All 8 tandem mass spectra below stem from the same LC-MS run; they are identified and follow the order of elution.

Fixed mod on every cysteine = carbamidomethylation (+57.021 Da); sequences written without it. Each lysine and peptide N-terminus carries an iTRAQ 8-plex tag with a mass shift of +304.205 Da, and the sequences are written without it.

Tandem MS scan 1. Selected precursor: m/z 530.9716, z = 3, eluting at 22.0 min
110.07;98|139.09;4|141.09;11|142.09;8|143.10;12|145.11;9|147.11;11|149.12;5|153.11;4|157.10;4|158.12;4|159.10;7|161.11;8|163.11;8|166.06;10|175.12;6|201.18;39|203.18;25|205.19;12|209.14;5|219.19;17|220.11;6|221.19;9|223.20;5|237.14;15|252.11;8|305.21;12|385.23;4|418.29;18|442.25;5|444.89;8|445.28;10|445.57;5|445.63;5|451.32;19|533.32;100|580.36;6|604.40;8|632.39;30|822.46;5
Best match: LDVHNQEK (very strong)
Modified residues: only the fixed ones
Annotated peaks:
110.07;98 <immonium H>|139.09;4 <unassigned>|141.09;11 <unassigned>|142.09;8 <unassigned>|143.10;12 <unassigned>|145.11;9 <unassigned>|147.11;11 <unassigned>|149.12;5 <unassigned>|153.11;4 <unassigned>|157.10;4 <unassigned>|158.12;4 <unassigned>|159.10;7 <unassigned>|161.11;8 <unassigned>|163.11;8 <unassigned>|166.06;10 <unassigned>|175.12;6 <unassigned>|201.18;39 <unassigned>|203.18;25 <unassigned>|205.19;12 <unassigned>|209.14;5 <int(VH-CO)>|219.19;17 <unassigned>|220.11;6 <unassigned>|221.19;9 <unassigned>|223.20;5 <unassigned>|237.14;15 <int(VH)>|252.11;8 <int(HN)>|305.21;12 <tag ion>|385.23;4 <b(4)++>|418.29;18 <b(1)>|442.25;5 <b(5)++>|444.89;8 <unassigned>|445.28;10 <unassigned>|445.57;5 <unassigned>|445.63;5 <unassigned>|451.32;19 <y(1)>|533.32;100 <b(2)>|580.36;6 <y(2)>|604.40;8 <a(3)>|632.39;30 <b(3)>|822.46;5 <y(4)>

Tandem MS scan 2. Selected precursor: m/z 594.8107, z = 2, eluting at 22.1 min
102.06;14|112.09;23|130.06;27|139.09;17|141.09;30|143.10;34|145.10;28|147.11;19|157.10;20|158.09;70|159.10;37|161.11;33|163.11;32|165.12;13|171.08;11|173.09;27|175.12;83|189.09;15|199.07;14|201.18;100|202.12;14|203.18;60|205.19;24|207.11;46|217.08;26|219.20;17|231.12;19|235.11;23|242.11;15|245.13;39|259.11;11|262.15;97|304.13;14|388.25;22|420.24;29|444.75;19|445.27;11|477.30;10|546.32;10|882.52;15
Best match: TASFSESR (strong)
Modified residues: only the fixed ones
Annotated peaks:
102.06;14 <immonium E>|112.09;23 <immonium R-NH3>|130.06;27 <unassigned>|139.09;17 <unassigned>|141.09;30 <unassigned>|143.10;34 <unassigned>|145.10;28 <unassigned>|147.11;19 <unassigned>|157.10;20 <unassigned>|158.09;70 <y(1)-NH3>|159.10;37 <unassigned>|161.11;33 <unassigned>|163.11;32 <unassigned>|165.12;13 <unassigned>|171.08;11 <unassigned>|173.09;27 <unassigned>|175.12;83 <y(1)>|189.09;15 <unassigned>|199.07;14 <unassigned>|201.18;100 <unassigned>|202.12;14 <unassigned>|203.18;60 <unassigned>|205.19;24 <unassigned>|207.11;46 <unassigned>|217.08;26 <unassigned>|219.20;17 <unassigned>|231.12;19 <unassigned>|235.11;23 <unassigned>|242.11;15 <unassigned>|245.13;39 <y(2)-NH3>|259.11;11 <unassigned>|262.15;97 <y(2)>|304.13;14 <unassigned>|388.25;22 <unassigned>|420.24;29 <unassigned>|444.75;19 <unassigned>|445.27;11 <unassigned>|477.30;10 <b(2)>|546.32;10 <b(3)-H2O>|882.52;15 <unassigned>

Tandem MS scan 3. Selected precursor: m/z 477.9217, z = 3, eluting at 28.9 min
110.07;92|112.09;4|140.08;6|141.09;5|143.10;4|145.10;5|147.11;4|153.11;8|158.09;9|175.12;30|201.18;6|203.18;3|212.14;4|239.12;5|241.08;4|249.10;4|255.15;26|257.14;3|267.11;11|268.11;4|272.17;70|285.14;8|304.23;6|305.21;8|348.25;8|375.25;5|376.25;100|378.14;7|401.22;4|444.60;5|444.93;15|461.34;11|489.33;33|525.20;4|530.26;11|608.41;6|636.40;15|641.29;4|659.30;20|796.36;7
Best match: AIFHEEEPR (very strong)
Modified residues: only the fixed ones
Annotated peaks:
110.07;92 <immonium H>|112.09;4 <immonium R-NH3>|140.08;6 <unassigned>|141.09;5 <unassigned>|143.10;4 <unassigned>|145.10;5 <unassigned>|147.11;4 <unassigned>|153.11;8 <unassigned>|158.09;9 <y(1)-NH3>|175.12;30 <y(1)>|201.18;6 <unassigned>|203.18;3 <unassigned>|212.14;4 <unassigned>|239.12;5 <int(HE-CO)>|241.08;4 <unassigned>|249.10;4 <int(HE-H2O)>|255.15;26 <y(2)-NH3>|257.14;3 <int(FH-CO)>|267.11;11 <int(HE)>|268.11;4 <int(HE) iso1>|272.17;70 <y(2)>|285.14;8 <int(FH)>|304.23;6 <unassigned>|305.21;8 <tag ion>|348.25;8 <a(1)>|375.25;5 <unassigned>|376.25;100 <b(1)>|378.14;7 <unassigned>|401.22;4 <y(3)>|444.60;5 <unassigned>|444.93;15 <unassigned>|461.34;11 <a(2)>|489.33;33 <b(2)>|525.20;4 <int(HEEE)>|530.26;11 <y(4)>|608.41;6 <a(3)>|636.40;15 <b(3)>|641.29;4 <y(5)-H2O>|659.30;20 <y(5)>|796.36;7 <y(6)>

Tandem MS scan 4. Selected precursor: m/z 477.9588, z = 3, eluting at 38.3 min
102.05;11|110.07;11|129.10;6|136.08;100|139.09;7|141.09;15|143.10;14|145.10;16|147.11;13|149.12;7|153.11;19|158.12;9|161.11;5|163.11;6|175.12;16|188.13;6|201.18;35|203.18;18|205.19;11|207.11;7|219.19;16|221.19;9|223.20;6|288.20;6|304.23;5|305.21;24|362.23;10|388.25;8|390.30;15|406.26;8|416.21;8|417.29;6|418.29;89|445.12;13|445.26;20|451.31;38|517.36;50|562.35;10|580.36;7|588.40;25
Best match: IVAYTEK (very strong)
Modified residues: only the fixed ones
Annotated peaks:
102.05;11 <immonium E>|110.07;11 <unassigned>|129.10;6 <unassigned>|136.08;100 <immonium Y>|139.09;7 <unassigned>|141.09;15 <unassigned>|143.10;14 <unassigned>|145.10;16 <unassigned>|147.11;13 <unassigned>|149.12;7 <unassigned>|153.11;19 <unassigned>|158.12;9 <unassigned>|161.11;5 <unassigned>|163.11;6 <unassigned>|175.12;16 <unassigned>|188.13;6 <unassigned>|201.18;35 <unassigned>|203.18;18 <unassigned>|205.19;11 <unassigned>|207.11;7 <unassigned>|219.19;16 <unassigned>|221.19;9 <unassigned>|223.20;6 <unassigned>|288.20;6 <unassigned>|304.23;5 <unassigned>|305.21;24 <tag ion>|362.23;10 <unassigned>|388.25;8 <unassigned>|390.30;15 <a(1)>|406.26;8 <unassigned>|416.21;8 <unassigned>|417.29;6 <unassigned>|418.29;89 <b(1)>|445.12;13 <unassigned>|445.26;20 <unassigned>|451.31;38 <y(1)>|517.36;50 <b(2)>|562.35;10 <y(2)-H2O>|580.36;7 <y(2)>|588.40;25 <unassigned>

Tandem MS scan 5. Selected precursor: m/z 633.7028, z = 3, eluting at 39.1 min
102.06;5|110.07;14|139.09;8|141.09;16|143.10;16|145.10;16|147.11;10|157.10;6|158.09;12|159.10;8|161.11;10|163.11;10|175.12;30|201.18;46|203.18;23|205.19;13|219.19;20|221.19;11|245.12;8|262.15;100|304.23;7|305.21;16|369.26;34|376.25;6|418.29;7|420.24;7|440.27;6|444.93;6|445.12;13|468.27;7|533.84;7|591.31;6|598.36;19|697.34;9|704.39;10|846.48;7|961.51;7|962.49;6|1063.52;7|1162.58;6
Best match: KVTEELLTDSR (very strong)
Modified residues: only the fixed ones
Annotated peaks:
102.06;5 <immonium E>|110.07;14 <unassigned>|139.09;8 <unassigned>|141.09;16 <unassigned>|143.10;16 <unassigned>|145.10;16 <unassigned>|147.11;10 <unassigned>|157.10;6 <unassigned>|158.09;12 <y(1)-NH3>|159.10;8 <unassigned>|161.11;10 <unassigned>|163.11;10 <unassigned>|175.12;30 <y(1)>|201.18;46 <unassigned>|203.18;23 <unassigned>|205.19;13 <unassigned>|219.19;20 <unassigned>|221.19;11 <unassigned>|245.12;8 <y(2)-NH3>|262.15;100 <y(2)>|304.23;7 <unassigned>|305.21;16 <tag ion>|369.26;34 <b(1)++>|376.25;6 <unassigned>|418.29;7 <unassigned>|420.24;7 <unassigned>|440.27;6 <unassigned>|444.93;6 <unassigned>|445.12;13 <unassigned>|468.27;7 <unassigned>|533.84;7 <b(4)++>|591.31;6 <y(5)>|598.36;19 <b(5)++>|697.34;9 <unassigned>|704.39;10 <y(6)>|846.48;7 <unassigned>|961.51;7 <unassigned>|962.49;6 <y(8)>|1063.52;7 <y(9)>|1162.58;6 <y(10)>

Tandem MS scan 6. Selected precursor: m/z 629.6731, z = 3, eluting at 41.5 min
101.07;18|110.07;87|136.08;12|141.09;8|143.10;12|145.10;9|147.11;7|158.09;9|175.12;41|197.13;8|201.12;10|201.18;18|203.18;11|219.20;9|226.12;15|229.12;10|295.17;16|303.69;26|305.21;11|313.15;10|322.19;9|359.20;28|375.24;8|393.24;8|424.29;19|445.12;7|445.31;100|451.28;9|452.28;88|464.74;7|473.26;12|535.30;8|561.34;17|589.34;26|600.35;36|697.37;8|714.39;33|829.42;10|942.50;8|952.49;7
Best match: FHQLDIDNPQSIR (very strong)
Modified residues: only the fixed ones
Annotated peaks:
101.07;18 <immonium Q>|110.07;87 <immonium H>|136.08;12 <unassigned>|141.09;8 <unassigned>|143.10;12 <unassigned>|145.10;9 <unassigned>|147.11;7 <unassigned>|158.09;9 <y(1)-NH3>|175.12;41 <y(1)>|197.13;8 <unassigned>|201.12;10 <int(SI)>|201.18;18 <unassigned>|203.18;11 <unassigned>|219.20;9 <unassigned>|226.12;15 <int(PQ)>|229.12;10 <int(LD)>|295.17;16 <b(2)++>|303.69;26 <unassigned>|305.21;11 <tag ion>|313.15;10 <int(PQS)>|322.19;9 <unassigned>|359.20;28 <b(3)++>|375.24;8 <y(3)>|393.24;8 <unassigned>|424.29;19 <a(1)>|445.12;7 <unassigned>|445.31;100 <unassigned>|451.28;9 <unassigned>|452.28;88 <b(1)>|464.74;7 <b(5)-NH3++>|473.26;12 <b(5)++>|535.30;8 <unassigned>|561.34;17 <a(2)>|589.34;26 <b(2)>|600.35;36 <y(5)>|697.37;8 <y(6)-NH3>|714.39;33 <y(6)>|829.42;10 <y(7)>|942.50;8 <y(8)>|952.49;7 <unassigned>

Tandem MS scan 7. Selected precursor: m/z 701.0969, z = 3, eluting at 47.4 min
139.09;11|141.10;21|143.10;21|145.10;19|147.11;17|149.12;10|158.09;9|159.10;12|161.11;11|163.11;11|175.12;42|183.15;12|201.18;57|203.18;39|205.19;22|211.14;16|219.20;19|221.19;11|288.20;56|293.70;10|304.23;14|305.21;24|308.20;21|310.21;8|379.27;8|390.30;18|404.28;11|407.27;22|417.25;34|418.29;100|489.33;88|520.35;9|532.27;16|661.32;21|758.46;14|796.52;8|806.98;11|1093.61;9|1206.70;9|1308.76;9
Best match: LAPPLVIKEDEIR (very strong)
Modified residues: only the fixed ones
Annotated peaks:
139.09;11 <unassigned>|141.10;21 <unassigned>|143.10;21 <unassigned>|145.10;19 <unassigned>|147.11;17 <unassigned>|149.12;10 <unassigned>|158.09;9 <y(1)-NH3>|159.10;12 <unassigned>|161.11;11 <unassigned>|163.11;11 <unassigned>|175.12;42 <y(1)>|183.15;12 <int(PL-CO)>|201.18;57 <unassigned>|203.18;39 <unassigned>|205.19;22 <unassigned>|211.14;16 <int(PL)>|219.20;19 <unassigned>|221.19;11 <unassigned>|288.20;56 <y(2)>|293.70;10 <unassigned>|304.23;14 <unassigned>|305.21;24 <tag ion>|308.20;21 <int(PPL)>|310.21;8 <int(PLV)>|379.27;8 <unassigned>|390.30;18 <a(1)>|404.28;11 <unassigned>|407.27;22 <int(PPLV)>|417.25;34 <y(3)>|418.29;100 <b(1)>|489.33;88 <b(2)>|520.35;9 <int(PPLVI)>|532.27;16 <y(4)>|661.32;21 <y(5)>|758.46;14 <y(10)++>|796.52;8 <b(5)>|806.98;11 <y(11)++>|1093.61;9 <y(6)>|1206.70;9 <y(7)>|1308.76;9 <unassigned>

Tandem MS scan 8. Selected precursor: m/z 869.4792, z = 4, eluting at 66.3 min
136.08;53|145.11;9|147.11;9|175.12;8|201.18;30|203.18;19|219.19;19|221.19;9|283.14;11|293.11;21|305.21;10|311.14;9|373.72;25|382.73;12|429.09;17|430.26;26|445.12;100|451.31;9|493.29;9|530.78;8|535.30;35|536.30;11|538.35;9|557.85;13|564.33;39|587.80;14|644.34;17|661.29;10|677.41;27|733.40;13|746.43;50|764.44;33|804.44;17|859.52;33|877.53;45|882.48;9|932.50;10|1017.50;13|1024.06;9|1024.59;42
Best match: TEPTAQQNLALQLAEKLGSLVENNER (strong)
Modified residues: only the fixed ones
Annotated peaks:
136.08;53 <unassigned>|145.11;9 <unassigned>|147.11;9 <unassigned>|175.12;8 <y(1)>|201.18;30 <unassigned>|203.18;19 <unassigned>|219.19;19 <unassigned>|221.19;9 <unassigned>|283.14;11 <unassigned>|293.11;21 <unassigned>|305.21;10 <tag ion>|311.14;9 <unassigned>|373.72;25 <unassigned>|382.73;12 <unassigned>|429.09;17 <unassigned>|430.26;26 <unassigned>|445.12;100 <unassigned>|451.31;9 <unassigned>|493.29;9 <unassigned>|530.78;8 <unassigned>|535.30;35 <b(2)>|536.30;11 <b(2) iso1>|538.35;9 <unassigned>|557.85;13 <unassigned>|564.33;39 <unassigned>|587.80;14 <unassigned>|644.34;17 <unassigned>|661.29;10 <y(5)>|677.41;27 <unassigned>|733.40;13 <b(4)>|746.43;50 <unassigned>|764.44;33 <unassigned>|804.44;17 <b(5)>|859.52;33 <unassigned>|877.53;45 <unassigned>|882.48;9 <unassigned>|932.50;10 <b(6)>|1017.50;13 <y(9)>|1024.06;9 <unassigned>|1024.59;42 <unassigned>

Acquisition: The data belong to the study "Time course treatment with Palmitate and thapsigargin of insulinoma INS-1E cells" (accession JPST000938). Origin (species): Rattus rattus. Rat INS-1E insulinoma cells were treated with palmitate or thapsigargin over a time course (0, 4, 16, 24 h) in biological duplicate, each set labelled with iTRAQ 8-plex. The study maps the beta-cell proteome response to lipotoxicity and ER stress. Sample conditions: material: INS-1E insulinoma cells; strain: INS-1E. Enzyme used for proteolysis: trypsin. The instrument was LTQ Orbitrap Velos, and the fragmentation method was HCD.